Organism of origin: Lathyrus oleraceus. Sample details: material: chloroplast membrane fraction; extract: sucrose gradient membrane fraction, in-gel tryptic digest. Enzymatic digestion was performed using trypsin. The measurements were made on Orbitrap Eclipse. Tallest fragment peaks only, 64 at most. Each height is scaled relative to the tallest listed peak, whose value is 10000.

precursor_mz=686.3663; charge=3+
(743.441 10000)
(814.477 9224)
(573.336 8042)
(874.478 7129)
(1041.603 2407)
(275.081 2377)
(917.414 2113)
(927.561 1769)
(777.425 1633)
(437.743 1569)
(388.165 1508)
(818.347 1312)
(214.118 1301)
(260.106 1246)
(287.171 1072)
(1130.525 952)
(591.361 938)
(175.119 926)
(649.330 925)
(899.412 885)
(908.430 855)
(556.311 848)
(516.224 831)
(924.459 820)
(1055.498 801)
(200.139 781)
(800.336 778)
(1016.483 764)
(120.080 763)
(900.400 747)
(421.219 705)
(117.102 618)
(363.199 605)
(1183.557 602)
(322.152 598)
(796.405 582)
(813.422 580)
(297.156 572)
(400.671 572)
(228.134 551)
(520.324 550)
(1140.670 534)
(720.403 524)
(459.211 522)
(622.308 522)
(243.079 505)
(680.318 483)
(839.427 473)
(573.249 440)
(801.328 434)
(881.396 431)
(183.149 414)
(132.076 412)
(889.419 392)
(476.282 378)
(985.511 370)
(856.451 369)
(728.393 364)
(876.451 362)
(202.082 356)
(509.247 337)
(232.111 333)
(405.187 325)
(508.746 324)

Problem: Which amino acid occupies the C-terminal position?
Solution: It is arginine (R).

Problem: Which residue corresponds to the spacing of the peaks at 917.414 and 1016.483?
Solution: The residue mass of valine (V) is 99.068, which matches the gap of 99.069.

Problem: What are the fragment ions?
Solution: 175.119 y1 +R; 363.199 y3 +ST; 476.282 y4 +I; 573.336 y5 +P; 287.171 y5^2; 743.441 y7 +GL; 814.477 y8 +A; 927.561 y9 +L; 1041.603 y10 +N; 1140.670 y11 +V; 275.081 b2 +NC[Carbamidomethyl]; 388.165 b3 +I; 516.224 b4 +Q; 573.249 b5 +G; 818.347 b8 +STG; 917.414 b9 +V; 1016.483 b10 +V; 1130.525 b11 +N; 556.311 y5-17; 800.336 b8-18; 899.412 b9-18; 889.419 a9; 200.139 NL-28 internal; 214.118 VN internal; 228.134 NL internal

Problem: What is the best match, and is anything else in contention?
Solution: NC[Carbamidomethyl]IQGSTGVVNLAGLPISTR (near certain)
Looks chimeric with: VC[Carbamidomethyl]PSHVLDFQPGEAFVVR, 3+, precursor 686.35. Ions: 260.106 b2; 520.324 y4; 591.361 y5; 680.318 b6; 720.403 y6; 777.425 y7; 874.478 y8; 908.430 b8; 1055.498 b9; 1183.557 b10